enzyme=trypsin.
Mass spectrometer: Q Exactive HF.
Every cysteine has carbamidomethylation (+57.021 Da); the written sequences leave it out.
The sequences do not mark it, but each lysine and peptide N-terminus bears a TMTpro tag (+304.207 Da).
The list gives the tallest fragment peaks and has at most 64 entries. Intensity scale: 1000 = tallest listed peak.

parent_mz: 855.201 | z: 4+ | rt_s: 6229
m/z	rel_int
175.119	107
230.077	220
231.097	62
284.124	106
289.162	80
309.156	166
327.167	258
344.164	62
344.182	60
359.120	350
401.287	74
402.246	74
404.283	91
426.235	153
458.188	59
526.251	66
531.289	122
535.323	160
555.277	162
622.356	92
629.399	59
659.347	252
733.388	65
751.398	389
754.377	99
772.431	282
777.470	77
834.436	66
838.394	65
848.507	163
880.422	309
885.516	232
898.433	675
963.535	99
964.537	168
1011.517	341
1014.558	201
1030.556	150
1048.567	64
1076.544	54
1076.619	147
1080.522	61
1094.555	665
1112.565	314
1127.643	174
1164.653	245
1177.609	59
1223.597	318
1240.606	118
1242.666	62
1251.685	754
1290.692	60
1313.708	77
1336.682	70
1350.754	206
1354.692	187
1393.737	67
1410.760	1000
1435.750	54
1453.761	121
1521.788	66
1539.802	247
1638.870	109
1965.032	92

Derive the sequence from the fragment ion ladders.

A precursor at m/z 855.201 with charge 4+ means a neutral mass of 3416.775 Da.

Series: y; read from: C-terminus; start: water plus a proton (19.018):
y1 175.119: +156.101 = R
y2 289.162: +114.043 = N
y3 402.246: +113.084 = L/I
y4 531.289: +129.043 = E
y5 659.347: +128.058 = Q
y6 772.431: +113.084 = L/I
y7 885.516: +113.085 = L/I
y8 1014.558: +129.042 = E
y9 1127.643: +113.085 = L/I
y10 1242.666: +115.023 = D
y11 1313.708: +71.042 = A
y12 1410.760: +97.052 = P
y13 1539.802: +129.042 = E
y14 1638.870: +99.068 = V
y? 1965.032: +326.162 = an unresolved gap
Whole peptide (MH+) minus the last y ion: 1452.75 = an unresolved gap

b ladder (N-terminus first), start = proton (1.007):
b1 404.283: +403.276 = V with the terminal +304.21
b2 535.323: +131.040 = M
b3 622.356: +87.033 = S
b4 751.398: +129.042 = E
b5 898.433: +147.035 = M(+15.99)
b6 1011.517: +113.084 = L/I
b7 1112.565: +101.048 = T
b9 1354.692: +242.127 = a gap that could be E + L/I
b10 1453.761: +99.069 = V

From these steps alone: VMSEM[+15.9949]LT(242.127 Da)V(326.162 Da)VEPADLELLQELNR. Any L could be I.

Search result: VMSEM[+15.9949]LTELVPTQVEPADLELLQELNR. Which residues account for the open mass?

242.127: EL, 242.127 by calculation
326.162: PTQ, 326.159 by calculation
The whole peptide comes to 3416.774 Da, against 3416.775 measured.

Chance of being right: 99%
Peak labels:
y1 175.119
y2 289.162
y3 402.246
y4 531.289
y5 659.347
y6 772.431
y7 885.516
y8 1014.558
y9 1127.643
y10 1242.666
y11 1313.708
y12 1410.760
y13 1539.802
y14 1638.870
y17 1965.032
y26^4 754.377
b1 404.283
b2 535.323
b3 622.356
b4 751.398
b5 898.433
b6 1011.517
b7 1112.565
b9 1354.692
b10 1453.761
y12-NH3 1393.737
y13-H2O 1521.788
y22-H2O^2 1251.685
b4-H2O 733.388
b5-CH4SO 834.436
b5-H2O 880.422
b7-CH4SO 1048.567
b7-H2O 1094.555
b8-CH4SO 1177.609
b8-H2O 1223.597
b9-CH4SO 1290.692
b9-H2O 1336.682
b10-H2O 1435.750
internal-TE 231.097
internal-PAD 284.124
internal-PTQ-H2O 309.156
internal-PTQ 327.167
internal-LTE 344.182
internal-VPTQ 426.235
internal-PADLE 526.251
internal-PTQVE 555.277